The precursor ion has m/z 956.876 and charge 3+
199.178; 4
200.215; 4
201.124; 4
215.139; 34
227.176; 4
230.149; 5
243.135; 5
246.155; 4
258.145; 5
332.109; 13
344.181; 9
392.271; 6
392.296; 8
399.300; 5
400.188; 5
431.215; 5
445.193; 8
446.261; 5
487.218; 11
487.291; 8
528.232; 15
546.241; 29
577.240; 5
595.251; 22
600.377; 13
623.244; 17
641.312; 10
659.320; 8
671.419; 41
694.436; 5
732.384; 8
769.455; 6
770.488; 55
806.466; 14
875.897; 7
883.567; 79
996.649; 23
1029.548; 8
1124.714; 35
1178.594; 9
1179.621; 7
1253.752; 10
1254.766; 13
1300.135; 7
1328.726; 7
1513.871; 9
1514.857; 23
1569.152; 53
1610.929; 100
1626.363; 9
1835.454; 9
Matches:
* TLESDIIKETKPPYEQLLVALLQAR, probability 0.99
Theoretical neutral mass: 2867.6008 Da
Residues the ladder does not order: T1-L2, I7-E9, T10-K11, P13-Y14, L22-Q23, A24-R25
Ion assignments:
mz,ion
199.178,internal II-CO
215.139,b2
227.176,internal II
230.149,internal TK
243.135,internal LE
246.155,y2
258.145,internal KE
332.109,internal ESD
344.181,b3
431.215,b4
445.193,internal LESD
487.218,internal PPYE
487.291,y4
528.232,b5-H2O
546.241,b5
600.377,y5
641.312,b6-H2O
659.320,b6
671.419,y6
770.488,y7
883.567,y8
996.649,y9
1029.548,b9
1124.714,y10
1253.752,y11
1513.871,y13
1610.929,y14

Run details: The origin of the sample is Schistosoma mansoni. The sample: material: esophageal fragment; time: adult, 45 days after mouse infection. Digest: trypsin.